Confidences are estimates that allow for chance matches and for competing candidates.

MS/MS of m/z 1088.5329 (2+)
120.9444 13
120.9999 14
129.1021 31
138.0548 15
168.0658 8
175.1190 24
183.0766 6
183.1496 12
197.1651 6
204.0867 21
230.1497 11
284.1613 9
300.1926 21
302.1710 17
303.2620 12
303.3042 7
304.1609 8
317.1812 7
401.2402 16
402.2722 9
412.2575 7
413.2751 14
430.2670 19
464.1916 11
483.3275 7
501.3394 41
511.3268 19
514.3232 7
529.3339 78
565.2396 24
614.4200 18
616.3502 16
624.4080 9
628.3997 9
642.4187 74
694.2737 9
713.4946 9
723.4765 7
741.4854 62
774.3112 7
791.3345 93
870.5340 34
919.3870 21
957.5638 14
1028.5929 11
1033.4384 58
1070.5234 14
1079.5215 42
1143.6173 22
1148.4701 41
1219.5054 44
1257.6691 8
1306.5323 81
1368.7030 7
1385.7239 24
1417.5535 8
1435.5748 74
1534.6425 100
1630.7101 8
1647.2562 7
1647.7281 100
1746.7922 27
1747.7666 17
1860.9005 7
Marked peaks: y1+ +R 175.1190 | y2+ +E 304.1609 | y3+ +C[+57.0215] 464.1916 | y4+ +T 565.2396 | y6+ +PE 791.3345 | y7+ +Q 919.3870 | y8+ +N 1033.4384 | y9+ +D 1148.4701 | y10+ +A 1219.5054 | y11+ +S 1306.5323 | y12+ +E 1435.5748 | y13+ +V 1534.6425 | y14+ +I 1647.7281 | y15+ +V 1746.7922 | b2+ +KT 230.1497 | b3+ +S 317.1812 | b4+ +L 430.2670 | b5+ +V 529.3339 | b6+ +I 642.4187 | b7+ +V 741.4854 | b8+ +E 870.5340 | b9+ +S 957.5638 | b10+ +A 1028.5929 | b11+ +D 1143.6173 | b12+ +N 1257.6691 | b13+ +Q 1385.7239 | y6-NH3+ 774.3112 | y12-H2O+ 1417.5535 | y14-NH3+ 1630.7101 | b4-H2O+ 412.2575 | b5-H2O+ 511.3268 | b6-H2O+ 624.4080 | b7-H2O+ 723.4765 | b13-NH3+ 1368.7030 | a4+ 402.2722 | a5+ 501.3394 | a6+ 614.4200 | a7+ 713.4946 | precursor-H2O++ 1079.5215 | int. TSL-H2O 284.1613 | int. SLV 300.1926 | int. TSL 302.1710 | int. TSLV 401.2402 | int. SLVI 413.2751
Likeliest peptide: KTSLVIVESADNQPETC[+57.0215]ER
Match confidence: 0.99
Mods: carbamidomethylation on C17
Theoretical neutral mass: 2175.0478 Da
Error: +1.6 ppm
Explained intensity: 85%
Bonds covered: 16 of 18
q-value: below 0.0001
From protein: Ankyrin-2 (ANK2, Q01484)
Taxon: Homo sapiens

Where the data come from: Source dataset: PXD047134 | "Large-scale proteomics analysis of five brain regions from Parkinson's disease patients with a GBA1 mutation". Sample origin: Homo sapiens. The enzyme used for digestion was trypsin. Fragmentation: HCD; instrument: Q Exactive HF.